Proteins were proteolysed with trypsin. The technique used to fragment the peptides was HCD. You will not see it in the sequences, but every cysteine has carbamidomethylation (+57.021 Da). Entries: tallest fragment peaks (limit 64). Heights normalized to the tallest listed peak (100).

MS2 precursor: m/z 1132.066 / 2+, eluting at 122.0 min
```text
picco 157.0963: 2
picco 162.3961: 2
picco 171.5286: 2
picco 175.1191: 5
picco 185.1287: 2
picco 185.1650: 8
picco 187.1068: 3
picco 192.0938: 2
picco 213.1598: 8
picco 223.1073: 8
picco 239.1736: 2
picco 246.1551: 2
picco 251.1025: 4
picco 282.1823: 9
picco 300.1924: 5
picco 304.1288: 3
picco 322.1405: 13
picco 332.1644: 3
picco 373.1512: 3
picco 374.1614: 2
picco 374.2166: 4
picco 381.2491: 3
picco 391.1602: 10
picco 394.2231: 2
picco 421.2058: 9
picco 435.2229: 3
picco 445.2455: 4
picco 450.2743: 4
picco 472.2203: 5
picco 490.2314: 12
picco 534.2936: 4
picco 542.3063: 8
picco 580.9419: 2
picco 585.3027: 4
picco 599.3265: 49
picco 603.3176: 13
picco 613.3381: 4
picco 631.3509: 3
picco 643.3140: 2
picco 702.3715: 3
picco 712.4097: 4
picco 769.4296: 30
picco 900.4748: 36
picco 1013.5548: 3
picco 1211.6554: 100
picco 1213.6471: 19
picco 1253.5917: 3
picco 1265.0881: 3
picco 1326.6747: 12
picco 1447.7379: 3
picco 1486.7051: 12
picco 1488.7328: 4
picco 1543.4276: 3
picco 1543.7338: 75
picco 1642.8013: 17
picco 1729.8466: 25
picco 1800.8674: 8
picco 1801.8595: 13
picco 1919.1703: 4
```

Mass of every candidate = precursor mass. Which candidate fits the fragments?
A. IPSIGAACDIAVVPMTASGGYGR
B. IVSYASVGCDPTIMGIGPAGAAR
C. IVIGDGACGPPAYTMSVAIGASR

Result: B, IVSYASVGCDPTIMGIGPAGAAR.

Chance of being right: 99%
Peak annotations: int VG 157.0963, y1 175.1191, a2 185.1650, int VS 187.1068, b2 213.1598, int SY-CO 223.1073, y2 246.1551, int SY 251.1025, b3-H2O 282.1823, b3 300.1924, int SYA-H2O 304.1288, int SYA 322.1405, y4 374.2166, int VSYA 421.2058, y5 445.2455, b5 534.2936, y6 542.3063, y7 599.3265, b6-H2O 603.3176, int PTIMGI 613.3381, b7-H2O 702.3715, y8 712.4097, y9 769.4296, y10 900.4748, y11 1013.5548, y13 1211.6554, y14 1326.6747, y15 1486.7051, y16 1543.7338, y17 1642.8013, y18 1729.8466, y19 1800.8674, y19 isotope 1801.8595